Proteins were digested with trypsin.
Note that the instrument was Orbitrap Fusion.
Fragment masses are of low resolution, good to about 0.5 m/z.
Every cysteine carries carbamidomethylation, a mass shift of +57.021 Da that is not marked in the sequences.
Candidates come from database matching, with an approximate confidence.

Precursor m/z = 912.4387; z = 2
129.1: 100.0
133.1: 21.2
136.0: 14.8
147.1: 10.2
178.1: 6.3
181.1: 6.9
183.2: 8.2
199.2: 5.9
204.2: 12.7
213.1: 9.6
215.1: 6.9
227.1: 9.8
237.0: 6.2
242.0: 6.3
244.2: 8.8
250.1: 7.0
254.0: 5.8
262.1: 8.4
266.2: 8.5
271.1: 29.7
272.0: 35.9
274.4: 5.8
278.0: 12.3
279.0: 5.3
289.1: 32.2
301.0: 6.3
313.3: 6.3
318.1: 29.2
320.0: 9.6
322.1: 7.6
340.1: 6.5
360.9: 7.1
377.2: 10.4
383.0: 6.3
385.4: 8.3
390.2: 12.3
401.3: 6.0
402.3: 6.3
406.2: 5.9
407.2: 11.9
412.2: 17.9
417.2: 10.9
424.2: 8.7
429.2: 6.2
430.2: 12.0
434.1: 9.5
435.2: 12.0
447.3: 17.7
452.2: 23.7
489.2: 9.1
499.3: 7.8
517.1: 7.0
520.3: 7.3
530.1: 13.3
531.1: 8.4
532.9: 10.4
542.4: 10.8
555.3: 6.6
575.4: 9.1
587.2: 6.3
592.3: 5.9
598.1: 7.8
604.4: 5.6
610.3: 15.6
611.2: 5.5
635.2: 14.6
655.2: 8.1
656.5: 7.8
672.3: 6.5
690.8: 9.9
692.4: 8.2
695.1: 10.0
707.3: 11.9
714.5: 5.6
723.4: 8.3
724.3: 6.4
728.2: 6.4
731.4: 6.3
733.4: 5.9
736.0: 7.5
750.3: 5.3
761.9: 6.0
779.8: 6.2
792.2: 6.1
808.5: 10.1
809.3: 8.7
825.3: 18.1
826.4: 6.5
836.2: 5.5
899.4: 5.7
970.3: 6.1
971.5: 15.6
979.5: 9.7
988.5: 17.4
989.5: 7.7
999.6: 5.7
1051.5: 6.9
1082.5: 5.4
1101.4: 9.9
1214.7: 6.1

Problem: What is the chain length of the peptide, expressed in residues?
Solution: It has 15 residues.

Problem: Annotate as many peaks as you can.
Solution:
y1: 147.1
y2: 204.2
y3: 318.1
y4: 447.3
y7: 825.3
y8: 988.5
y9: 1101.4
b2: 289.1
b3: 452.2
b6: 723.4
b8: 999.6
y1-H2O: 129.1
y4-H2O: 429.2
y4-NH3: 430.2
y6-NH3: 707.3
b2-H2O: 271.1
b2-NH3: 272.0
b3-NH3: 435.2
b9-H2O: 1082.5
a1: 133.1
a3: 424.2
b5 or y5: 610.3
a8 or y8-NH3: 971.5
imm(Y): 136.0
y7 iso1: 826.4
y8 iso1: 989.5

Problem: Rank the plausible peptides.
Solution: CKYGTLIYTNYENGK (confidence 0.99)

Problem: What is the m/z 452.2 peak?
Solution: Assignment for m/z 452.2: b3, i.e. the first 3 residues (CKY), charge 1+.